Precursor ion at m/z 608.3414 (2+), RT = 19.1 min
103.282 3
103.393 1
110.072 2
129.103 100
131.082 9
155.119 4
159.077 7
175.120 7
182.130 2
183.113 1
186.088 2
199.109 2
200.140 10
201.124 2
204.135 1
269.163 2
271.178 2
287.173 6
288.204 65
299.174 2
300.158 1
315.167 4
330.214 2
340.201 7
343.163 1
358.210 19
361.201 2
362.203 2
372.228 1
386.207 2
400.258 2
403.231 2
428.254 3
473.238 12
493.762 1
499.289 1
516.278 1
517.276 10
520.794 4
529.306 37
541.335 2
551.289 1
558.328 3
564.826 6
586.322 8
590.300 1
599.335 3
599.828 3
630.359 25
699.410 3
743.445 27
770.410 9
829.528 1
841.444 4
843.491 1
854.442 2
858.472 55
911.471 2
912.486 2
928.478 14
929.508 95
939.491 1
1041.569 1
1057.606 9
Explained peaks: a2 (131.08); b2 (159.08); y1 (175.12); int(AK) (200.14); b3-18 (269.16); y2-17 (271.18); b3 (287.17); y2 (288.20); int(ADI) (300.16); int(KAD) (315.17); a4 (330.21); b4-18 (340.20); int(LND) (343.16); b4 (358.21); y6^2 (372.23); y3-17 (386.21); y3 (403.23); int(KADI) (428.25); b5 (473.24); y4 (517.28); y9-17^2 (520.79); y9^2 (529.31); a6 (558.33); y10^2 (564.83); b6 (586.32); precursor-18^2 (599.34); precursor-17^2 (599.83); y5 (630.36); b7 (699.41); y6 (743.45); y7-17 (841.44); y7 (858.47); y8-17 (912.49); b9 (928.48); y8 (929.51); b10 (1041.57); y9 (1057.61)
Best candidate: SAKADILNDIR
Estimated confidence: 0.99
Other contenders: none
Elemental formula: C51H90N16O18; Monoisotopic mass: 1214.6619 Da; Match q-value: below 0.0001; Organism: Acididesulfobacillus acetoxydans; Order not shown by the fragments: none

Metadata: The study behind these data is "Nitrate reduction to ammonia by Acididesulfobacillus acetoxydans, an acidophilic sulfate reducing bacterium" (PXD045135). organism=Acididesulfobacillus acetoxydans. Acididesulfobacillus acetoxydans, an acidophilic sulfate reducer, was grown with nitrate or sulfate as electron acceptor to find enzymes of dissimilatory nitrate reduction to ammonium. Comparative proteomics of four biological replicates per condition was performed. Conditions of this sample: strain: DSM 29876; material: cells; medium: anoxic basal medium with glycerol and yeast extract; time: mid-exponential phase; treatment: nitrate as electron acceptor (20 mM nitrate). Proteolysis: trypsin. Measured on Orbitrap Exploris 480 (HCD).